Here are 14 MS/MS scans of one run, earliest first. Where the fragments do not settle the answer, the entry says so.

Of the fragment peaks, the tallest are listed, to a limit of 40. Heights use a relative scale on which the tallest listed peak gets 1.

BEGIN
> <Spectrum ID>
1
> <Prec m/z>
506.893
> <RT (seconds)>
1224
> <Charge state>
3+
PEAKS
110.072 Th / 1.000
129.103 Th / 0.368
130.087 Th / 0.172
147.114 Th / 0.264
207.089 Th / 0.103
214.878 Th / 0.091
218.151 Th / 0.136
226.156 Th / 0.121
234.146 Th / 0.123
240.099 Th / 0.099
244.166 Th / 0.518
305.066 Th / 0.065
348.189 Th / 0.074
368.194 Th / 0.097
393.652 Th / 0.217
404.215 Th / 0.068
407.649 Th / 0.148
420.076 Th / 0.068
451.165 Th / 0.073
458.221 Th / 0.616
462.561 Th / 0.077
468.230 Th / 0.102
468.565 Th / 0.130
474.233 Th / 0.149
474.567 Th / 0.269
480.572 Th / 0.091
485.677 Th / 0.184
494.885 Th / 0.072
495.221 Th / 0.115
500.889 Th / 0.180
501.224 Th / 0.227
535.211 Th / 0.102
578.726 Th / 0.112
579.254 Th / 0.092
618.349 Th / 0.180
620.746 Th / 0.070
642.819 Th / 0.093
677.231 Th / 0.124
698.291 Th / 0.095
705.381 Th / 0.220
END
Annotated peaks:
147.114  y1 +K
244.166  y2 +P
618.349  y6
705.381  y7 +S
305.066  b2 +HS[Phospho]
677.231  b6
407.649  b7^2 +H
451.165  b8^2 +S
129.103  y1-18
130.087  y1-17
226.156  y2-18
207.089  b2-98
579.254  b6-98
485.677  b9-18^2
535.211  b10-18^2
578.726  b11-18^2
474.233  p-98^3
500.889  p-18^3
110.072  H immonium
501.224  p-18^3 iso1
Candidates, best first:
1) HS[Phospho]LGSDHSSVSTPK 98%

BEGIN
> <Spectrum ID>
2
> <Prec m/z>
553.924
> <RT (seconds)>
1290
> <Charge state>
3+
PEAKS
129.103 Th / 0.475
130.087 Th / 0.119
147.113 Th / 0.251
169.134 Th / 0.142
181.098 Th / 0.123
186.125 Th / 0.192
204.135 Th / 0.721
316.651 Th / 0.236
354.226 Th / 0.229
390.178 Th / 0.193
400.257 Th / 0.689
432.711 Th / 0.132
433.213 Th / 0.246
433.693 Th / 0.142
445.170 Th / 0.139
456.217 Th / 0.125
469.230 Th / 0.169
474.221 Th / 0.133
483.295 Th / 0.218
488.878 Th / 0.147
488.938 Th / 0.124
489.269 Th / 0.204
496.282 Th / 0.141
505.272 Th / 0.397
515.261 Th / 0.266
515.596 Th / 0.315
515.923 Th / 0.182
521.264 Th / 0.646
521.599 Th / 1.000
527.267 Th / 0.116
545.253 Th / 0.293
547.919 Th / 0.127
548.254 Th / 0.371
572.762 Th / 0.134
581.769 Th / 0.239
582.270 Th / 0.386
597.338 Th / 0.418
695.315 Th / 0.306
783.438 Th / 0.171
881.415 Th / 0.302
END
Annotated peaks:
147.113  y1 +K
204.135  y2 +G
400.257  y4 +PV
695.315  y6 +NT[Phospho]
881.415  y8 +SV
390.178  b6^2
433.693  b7^2 +S
129.103  y1-18
130.087  y1-17
186.125  y2-18
483.295  y5-98
597.338  y6-98
783.438  y8-98
354.226  b3-98
316.651  b5-18^2
474.221  b8-18^2
581.769  b10-98^2
521.264  p-98^3
547.919  p-18^3
548.254  p-17^3
521.599  p-98^3 iso1
Candidates, best first:
1) KRS[Phospho]PTESVNT[Phospho]PVGK 98%

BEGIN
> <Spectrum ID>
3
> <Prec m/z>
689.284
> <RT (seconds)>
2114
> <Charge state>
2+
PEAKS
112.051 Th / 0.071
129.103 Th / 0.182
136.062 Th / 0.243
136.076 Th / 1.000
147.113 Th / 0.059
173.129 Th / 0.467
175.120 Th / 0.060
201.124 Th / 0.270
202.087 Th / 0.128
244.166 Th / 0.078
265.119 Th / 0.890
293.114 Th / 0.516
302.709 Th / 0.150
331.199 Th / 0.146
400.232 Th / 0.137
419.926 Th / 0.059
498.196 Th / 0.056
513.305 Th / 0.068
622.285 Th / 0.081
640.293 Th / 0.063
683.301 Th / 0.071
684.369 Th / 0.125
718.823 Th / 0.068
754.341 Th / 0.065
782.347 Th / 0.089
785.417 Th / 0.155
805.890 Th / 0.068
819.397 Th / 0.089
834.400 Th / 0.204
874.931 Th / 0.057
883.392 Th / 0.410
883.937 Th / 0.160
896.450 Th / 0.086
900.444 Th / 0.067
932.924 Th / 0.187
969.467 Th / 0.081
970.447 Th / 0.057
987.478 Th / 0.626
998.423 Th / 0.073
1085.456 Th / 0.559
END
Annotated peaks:
147.113  y1 +K
331.199  y3 +PS
498.196  y4 +S[Phospho]
782.347  y7 +GNL
883.392  y8 +T
998.423  y9 +D
1085.456  y10 +S
293.114  b2 +YE
129.103  y1-18
513.305  y5-98
684.369  y7-98
785.417  y8-98
900.444  y9-98
987.478  y10-98
265.119  a2
640.293  p-98^2
136.076  Y immonium
Candidates, best first:
1) YESDTGNLS[Phospho]PSK 98%

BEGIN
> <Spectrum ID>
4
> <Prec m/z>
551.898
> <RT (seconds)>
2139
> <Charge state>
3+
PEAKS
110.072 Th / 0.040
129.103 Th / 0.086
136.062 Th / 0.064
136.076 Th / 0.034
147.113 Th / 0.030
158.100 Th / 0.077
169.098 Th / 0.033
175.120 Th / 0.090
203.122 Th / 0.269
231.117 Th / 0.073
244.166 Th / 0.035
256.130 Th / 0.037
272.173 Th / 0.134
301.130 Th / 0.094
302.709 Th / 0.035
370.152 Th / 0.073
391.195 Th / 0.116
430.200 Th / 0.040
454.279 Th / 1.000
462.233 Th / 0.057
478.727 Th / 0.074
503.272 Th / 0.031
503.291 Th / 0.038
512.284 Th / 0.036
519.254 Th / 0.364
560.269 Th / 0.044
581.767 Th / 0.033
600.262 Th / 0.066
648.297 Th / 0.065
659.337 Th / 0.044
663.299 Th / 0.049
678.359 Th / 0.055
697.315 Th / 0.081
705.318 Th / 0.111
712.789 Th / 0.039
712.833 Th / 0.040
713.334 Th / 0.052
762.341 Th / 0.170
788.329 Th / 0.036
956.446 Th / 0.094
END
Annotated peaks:
175.120  y1 +R
391.195  y3 +SE
462.233  y4 +A
519.254  y5 +G
648.297  y6 +E
705.318  y7 +G
762.341  y8 +G
430.200  y9^2 +P
956.446  y10 +P
478.727  y10^2
231.117  b2 +MV
581.767  y12-98^2
663.299  y13-98^2
712.833  y14-98^2
600.262  b5-98
697.315  b6-98
203.122  a2
301.130  int(YH)
110.072  H immonium
136.076  Y immonium
713.334  y14-98^2 iso1
Candidates, best first:
1) MVYHS[Phospho]PPGGEGASER 99%

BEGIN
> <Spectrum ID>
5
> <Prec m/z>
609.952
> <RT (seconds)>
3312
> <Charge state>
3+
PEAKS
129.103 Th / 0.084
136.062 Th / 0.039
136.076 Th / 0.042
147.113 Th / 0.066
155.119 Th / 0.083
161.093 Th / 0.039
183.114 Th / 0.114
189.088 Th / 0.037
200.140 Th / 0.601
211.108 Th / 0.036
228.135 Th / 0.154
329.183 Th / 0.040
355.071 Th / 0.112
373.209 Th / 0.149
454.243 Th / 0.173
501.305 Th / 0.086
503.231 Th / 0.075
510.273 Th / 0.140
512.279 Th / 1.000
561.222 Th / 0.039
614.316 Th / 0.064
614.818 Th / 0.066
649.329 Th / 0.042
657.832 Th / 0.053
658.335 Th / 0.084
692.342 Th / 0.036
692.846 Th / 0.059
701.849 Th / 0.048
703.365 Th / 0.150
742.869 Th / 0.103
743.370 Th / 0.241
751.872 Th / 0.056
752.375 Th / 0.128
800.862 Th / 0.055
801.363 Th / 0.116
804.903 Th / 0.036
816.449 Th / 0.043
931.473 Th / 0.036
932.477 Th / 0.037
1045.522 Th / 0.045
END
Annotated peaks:
147.113  y1 +K
373.209  y3 +PE
501.305  y4 +K
703.365  y6 +SD
816.449  y7 +I
931.473  y8 +D
1045.522  y9 +N
800.862  y14^2
228.135  b2 +NL
329.183  b3 +T
129.103  y1-18
614.316  y11-98^2
657.832  y12-98^2
751.872  y14-98^2
211.108  b2-17
200.140  a2
614.818  y11-98^2 iso1
658.335  y12-98^2 iso1
932.477  y8 iso1
Candidates, best first:
1) NLTSSS[Phospho]LNDISDKPEK 85%
2) NLTSS[Phospho]SLNDISDKPEK 10%
The site of the modification is ambiguous.

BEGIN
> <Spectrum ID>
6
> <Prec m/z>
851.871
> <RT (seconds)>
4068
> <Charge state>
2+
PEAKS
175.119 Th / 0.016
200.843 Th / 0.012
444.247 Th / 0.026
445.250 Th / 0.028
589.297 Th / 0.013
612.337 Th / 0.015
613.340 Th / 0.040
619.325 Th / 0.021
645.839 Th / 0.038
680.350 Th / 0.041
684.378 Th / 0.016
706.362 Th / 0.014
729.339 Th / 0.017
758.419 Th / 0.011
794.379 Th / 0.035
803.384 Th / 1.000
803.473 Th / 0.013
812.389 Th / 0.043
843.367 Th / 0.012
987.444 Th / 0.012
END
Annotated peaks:
175.119  y1 +R
619.325  y5
843.367  p-17^2
Candidates, best first:
1) MDS[Phospho]LRGQTDLMAER 40%
2) MDSLRGQT[Phospho]DLMAER 20%
3) none of these 40%
The site of the modification is ambiguous.

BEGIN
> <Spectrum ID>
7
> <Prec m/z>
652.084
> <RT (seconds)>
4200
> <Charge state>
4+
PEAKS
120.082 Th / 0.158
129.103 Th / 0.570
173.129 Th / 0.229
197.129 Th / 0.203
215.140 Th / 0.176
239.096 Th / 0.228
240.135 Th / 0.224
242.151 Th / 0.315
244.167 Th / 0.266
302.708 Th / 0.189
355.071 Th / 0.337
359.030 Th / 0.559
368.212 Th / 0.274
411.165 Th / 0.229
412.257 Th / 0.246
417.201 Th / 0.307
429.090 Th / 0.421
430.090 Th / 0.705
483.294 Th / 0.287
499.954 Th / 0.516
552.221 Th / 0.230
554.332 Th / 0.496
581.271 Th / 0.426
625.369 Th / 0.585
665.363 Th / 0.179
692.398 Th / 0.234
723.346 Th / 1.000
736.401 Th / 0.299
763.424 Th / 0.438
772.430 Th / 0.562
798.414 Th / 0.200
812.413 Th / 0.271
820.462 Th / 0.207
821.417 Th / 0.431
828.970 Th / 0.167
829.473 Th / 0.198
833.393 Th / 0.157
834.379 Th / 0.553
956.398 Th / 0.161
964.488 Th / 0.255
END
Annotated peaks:
244.167  y2 +PK
411.165  y3 +S[Phospho]
581.271  y5 +AV
723.346  y7 +AA
964.488  y9 +IQ
821.417  b14^2
129.103  y1-18
412.257  y4-98
483.294  y5-98
242.151  y5-98^2
554.332  y6-98
625.369  y7-98
833.393  y8-18
834.379  y8-17
417.201  y8-18^2
692.398  b6-18
820.462  b7-18
772.430  b14-98^2
812.413  b14-18^2
828.970  b15-98^2
215.140  a2
197.129  int(PV)
829.473  b15-98^2 iso1
Candidates, best first:
1) ELEKPIQSKPQS[Phospho]PVIQAAAVS[Phospho]PK 75%
2) ELEKPIQS[Phospho]KPQSPVIQAAAVS[Phospho]PK 15%
The site of the modification is ambiguous.

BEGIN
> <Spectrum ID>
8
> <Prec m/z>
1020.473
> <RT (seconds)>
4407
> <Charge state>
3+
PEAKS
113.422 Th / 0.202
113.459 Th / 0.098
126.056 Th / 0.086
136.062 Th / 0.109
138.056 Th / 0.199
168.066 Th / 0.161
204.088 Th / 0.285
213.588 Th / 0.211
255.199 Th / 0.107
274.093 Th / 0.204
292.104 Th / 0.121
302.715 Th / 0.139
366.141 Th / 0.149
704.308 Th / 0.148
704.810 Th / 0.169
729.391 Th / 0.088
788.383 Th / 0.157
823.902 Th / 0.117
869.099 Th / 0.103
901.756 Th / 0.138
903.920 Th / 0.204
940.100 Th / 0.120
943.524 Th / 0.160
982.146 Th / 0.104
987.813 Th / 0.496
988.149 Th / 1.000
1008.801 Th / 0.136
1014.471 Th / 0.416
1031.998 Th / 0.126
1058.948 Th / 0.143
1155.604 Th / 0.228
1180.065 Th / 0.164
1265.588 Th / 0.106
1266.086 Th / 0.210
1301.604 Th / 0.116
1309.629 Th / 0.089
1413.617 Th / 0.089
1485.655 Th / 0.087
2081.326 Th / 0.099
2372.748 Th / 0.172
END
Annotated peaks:
729.391  y7
943.524  y9 +TL
1155.604  y11 +PD
788.383  y14^2 +PRS[Phospho]
823.902  y15^2 +A
1031.998  y19^2
1265.588  y24^2
1413.617  b14
1058.948  b20^2
903.920  b18-98^2
987.813  p-98^3
1014.471  p-18^3
988.149  p-98^3 iso1
1266.086  y24^2 iso1
Candidates, best first:
1) LEDTAGDTGHSSLEAPRS[Phospho]PDTLAPVASER 90%

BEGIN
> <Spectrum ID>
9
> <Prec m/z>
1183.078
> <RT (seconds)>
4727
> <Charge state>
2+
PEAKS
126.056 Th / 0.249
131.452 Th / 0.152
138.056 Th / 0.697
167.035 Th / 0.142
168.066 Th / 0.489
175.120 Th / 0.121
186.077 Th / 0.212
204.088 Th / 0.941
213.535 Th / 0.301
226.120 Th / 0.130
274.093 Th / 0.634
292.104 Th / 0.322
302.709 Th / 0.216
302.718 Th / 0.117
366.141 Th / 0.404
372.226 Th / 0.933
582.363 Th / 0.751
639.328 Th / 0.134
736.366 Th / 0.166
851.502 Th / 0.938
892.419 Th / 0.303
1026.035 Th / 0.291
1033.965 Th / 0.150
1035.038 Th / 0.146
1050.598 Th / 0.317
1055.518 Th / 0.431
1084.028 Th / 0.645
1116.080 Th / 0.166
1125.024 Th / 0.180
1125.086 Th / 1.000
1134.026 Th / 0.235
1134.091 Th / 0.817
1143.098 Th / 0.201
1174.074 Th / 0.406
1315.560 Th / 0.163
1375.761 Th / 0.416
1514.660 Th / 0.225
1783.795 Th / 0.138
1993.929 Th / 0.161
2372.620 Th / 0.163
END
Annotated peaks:
372.226  y3 +PQK
582.363  y5 +PL
851.502  y8 +PAT
1050.598  y10 +AQ
1375.761  y13 +PID
1055.518  y20^2
1084.028  y21^2 +G
736.366  b8
1315.560  b13
1514.660  b15 +AQ
1783.795  b18 +PAT
1993.929  b20 +PL
1035.038  y21-98^2
892.419  b10-98
1134.091  p-98^2
1174.074  p-18^2
226.120  int(QP)
Candidates, best first:
1) TPGPPSAQSS[Phospho]PIDAQPATPLPQK 65%
2) TPGPPSAQS[Phospho]SPIDAQPATPLPQK 25%
The site of the modification is ambiguous.

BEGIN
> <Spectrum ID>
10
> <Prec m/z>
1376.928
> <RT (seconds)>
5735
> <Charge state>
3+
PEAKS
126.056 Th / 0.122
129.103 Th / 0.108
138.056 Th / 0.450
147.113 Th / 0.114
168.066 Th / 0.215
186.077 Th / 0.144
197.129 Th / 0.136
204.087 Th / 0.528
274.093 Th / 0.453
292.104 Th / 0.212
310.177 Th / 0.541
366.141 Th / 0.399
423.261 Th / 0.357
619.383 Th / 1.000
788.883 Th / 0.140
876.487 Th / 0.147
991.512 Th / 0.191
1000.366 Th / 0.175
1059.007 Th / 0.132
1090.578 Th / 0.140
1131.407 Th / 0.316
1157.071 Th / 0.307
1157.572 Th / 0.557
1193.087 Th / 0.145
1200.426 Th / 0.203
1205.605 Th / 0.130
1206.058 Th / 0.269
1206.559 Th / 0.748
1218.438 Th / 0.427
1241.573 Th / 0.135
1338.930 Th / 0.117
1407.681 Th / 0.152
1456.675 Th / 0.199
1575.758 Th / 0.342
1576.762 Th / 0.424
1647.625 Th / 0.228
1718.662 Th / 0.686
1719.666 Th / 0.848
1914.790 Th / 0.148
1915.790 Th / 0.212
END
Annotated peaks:
147.113  y1 +K
310.177  y2 +Y
423.261  y3 +I
619.383  y5 +PV
876.487  y7 +EQ
991.512  y8 +D
1090.578  y9 +V
1205.605  y10 +D
1575.758  y14
1206.058  y22^2
1241.573  y23^2 +A
1000.366  b9
1131.407  b10 +M
1218.438  b11 +S
1647.625  b16
1718.662  b17 +A
1914.790  b19 +PV
129.103  y1-18
1059.007  y20-98^2
1157.071  y22-98^2
1200.426  b11-18
197.129  int(PV)
1157.572  y22-98^2 iso1
1206.559  y22^2 iso1
1576.762  y14 iso1
1719.666  b17 iso1
1915.790  b19 iso1
Candidates, best first:
1) IC[Carbamidomethyl]DGHGC[Carbamidomethyl]EAMSPSSSAAPVSSGLQS[Phospho]PTGDDVDEQPVIYK 80%
2) none of these 20%

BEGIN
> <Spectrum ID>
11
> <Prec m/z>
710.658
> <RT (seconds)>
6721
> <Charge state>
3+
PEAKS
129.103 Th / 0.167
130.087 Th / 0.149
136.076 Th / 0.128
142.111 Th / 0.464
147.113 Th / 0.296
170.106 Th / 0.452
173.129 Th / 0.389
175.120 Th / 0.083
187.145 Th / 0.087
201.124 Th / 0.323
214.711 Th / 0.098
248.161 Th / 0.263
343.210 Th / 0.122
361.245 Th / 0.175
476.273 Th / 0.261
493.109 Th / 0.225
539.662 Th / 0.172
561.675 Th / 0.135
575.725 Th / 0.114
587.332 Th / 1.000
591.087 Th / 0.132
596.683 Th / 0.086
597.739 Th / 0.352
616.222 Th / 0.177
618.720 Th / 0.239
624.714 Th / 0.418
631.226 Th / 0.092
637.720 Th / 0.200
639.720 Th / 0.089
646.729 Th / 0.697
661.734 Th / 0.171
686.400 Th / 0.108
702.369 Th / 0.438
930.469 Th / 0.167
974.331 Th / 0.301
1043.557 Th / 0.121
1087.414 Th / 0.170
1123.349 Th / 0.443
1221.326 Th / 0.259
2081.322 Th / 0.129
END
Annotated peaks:
175.120  y1 +R
343.210  y3 +PA
587.332  y5 +PF
686.400  y6 +V
930.469  y8 +DE
1043.557  y9 +L
974.331  b9
1087.414  b10 +I
Candidates, best first:
1) KGSM[Oxidation]S[Phospho]DSANILDEVPFPAR 30%
2) KGSM[Oxidation]SDS[Phospho]ANILDEVPFPAR 30%
3) KGS[Phospho]M[Oxidation]SDSANILDEVPFPAR 30%
The site of the modification is ambiguous.

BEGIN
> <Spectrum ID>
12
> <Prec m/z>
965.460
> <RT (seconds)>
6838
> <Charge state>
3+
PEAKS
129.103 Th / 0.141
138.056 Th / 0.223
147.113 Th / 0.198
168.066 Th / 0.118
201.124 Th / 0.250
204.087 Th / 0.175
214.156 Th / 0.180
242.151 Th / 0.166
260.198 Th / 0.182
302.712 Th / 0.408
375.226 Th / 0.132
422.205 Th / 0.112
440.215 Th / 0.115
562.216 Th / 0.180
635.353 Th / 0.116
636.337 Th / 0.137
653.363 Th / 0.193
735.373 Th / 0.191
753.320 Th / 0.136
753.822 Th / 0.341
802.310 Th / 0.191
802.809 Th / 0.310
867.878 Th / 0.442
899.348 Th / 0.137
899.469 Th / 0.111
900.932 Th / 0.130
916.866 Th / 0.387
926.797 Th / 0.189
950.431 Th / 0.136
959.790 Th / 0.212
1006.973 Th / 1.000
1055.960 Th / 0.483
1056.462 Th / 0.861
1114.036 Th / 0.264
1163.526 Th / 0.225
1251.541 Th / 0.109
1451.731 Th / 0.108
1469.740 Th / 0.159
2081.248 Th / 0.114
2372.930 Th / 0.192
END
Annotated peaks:
899.469  y9
1469.740  y15
735.373  y15^2
1055.960  y20^2
242.151  b2 +QL
1451.731  y15-18
867.878  y17-17^2
900.932  y18-98^2
1006.973  y20-98^2
1114.036  y22-98^2
440.215  b4-17
653.363  b6-18
214.156  a2
959.790  p-17^3
1056.462  y20^2 iso1
Candidates, best first:
1) QLNTITLPDFS[Phospho]DPETGSVHATSVAASR 60%
2) none of these 40%

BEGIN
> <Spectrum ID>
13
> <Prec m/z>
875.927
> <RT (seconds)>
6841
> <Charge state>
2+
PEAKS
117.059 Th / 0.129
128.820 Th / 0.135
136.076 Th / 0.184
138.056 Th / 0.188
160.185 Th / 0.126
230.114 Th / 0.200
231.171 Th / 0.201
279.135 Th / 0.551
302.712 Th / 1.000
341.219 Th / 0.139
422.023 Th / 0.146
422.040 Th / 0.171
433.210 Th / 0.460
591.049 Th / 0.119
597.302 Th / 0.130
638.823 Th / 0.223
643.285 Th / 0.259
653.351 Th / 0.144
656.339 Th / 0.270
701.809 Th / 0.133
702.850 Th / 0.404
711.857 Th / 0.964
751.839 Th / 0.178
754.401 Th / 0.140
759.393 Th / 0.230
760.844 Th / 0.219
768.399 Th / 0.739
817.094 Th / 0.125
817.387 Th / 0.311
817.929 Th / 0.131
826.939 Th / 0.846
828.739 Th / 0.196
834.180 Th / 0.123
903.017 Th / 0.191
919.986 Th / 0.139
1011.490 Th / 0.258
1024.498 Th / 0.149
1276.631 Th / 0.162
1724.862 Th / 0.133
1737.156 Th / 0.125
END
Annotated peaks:
231.171  y2 +IV
643.285  b5
1011.490  b9
760.844  b13^2
817.387  b14^2 +I
341.219  y3-18
597.302  b11-98^2
711.857  b13-98^2
751.839  b13-18^2
768.399  b14-98^2
826.939  p-98^2
Candidates, best first:
1) FDDHKGPTIS[Phospho]LTQIV 85%
2) none of these 15%

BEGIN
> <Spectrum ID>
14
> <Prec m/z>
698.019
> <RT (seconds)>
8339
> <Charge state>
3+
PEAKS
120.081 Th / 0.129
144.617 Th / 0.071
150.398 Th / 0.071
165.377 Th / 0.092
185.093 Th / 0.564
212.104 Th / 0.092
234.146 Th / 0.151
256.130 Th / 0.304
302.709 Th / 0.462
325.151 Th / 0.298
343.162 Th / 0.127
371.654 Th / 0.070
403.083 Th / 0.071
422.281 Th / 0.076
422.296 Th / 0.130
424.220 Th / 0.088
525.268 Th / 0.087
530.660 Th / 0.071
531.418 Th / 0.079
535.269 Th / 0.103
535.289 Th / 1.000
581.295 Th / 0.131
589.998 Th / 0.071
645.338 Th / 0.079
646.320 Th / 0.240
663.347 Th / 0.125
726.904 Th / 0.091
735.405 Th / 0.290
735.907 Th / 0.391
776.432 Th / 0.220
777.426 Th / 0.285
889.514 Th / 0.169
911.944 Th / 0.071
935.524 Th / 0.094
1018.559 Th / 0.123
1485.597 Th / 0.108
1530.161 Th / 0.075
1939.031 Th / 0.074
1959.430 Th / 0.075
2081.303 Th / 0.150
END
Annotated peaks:
234.146  y2 +SK
535.289  y5 +PGF
663.347  y6 +Q
776.432  y7 +L
889.514  y8 +L
1018.559  y9 +E
735.405  y14^2
185.093  b2 +[Acetyl]-AA
256.130  b3 +A
343.162  b4 +S
645.338  y6-18
646.320  y6-17
325.151  b4-18
424.220  b5-18
525.268  b6-98
581.295  int(PPGSLE)
120.081  F immonium
735.907  y14^2 iso1
Candidates, best first:
1) [Acetyl]-AAASVT[Phospho]PPGSLELLQPGFSK 90%
2) [Acetyl]-AAAS[Phospho]VTPPGSLELLQPGFSK 5%
The site of the modification is ambiguous.

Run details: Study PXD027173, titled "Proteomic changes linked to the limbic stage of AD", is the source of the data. In terms of species, the sample is from Homo sapiens. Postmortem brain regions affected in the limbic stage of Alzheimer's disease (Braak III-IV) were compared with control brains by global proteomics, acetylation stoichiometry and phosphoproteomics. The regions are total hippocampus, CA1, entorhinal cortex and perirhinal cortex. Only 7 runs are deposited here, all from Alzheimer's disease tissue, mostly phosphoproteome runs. The enzyme used for digestion was trypsin. Instrument: Q Exactive HF (fragmentation by HCD).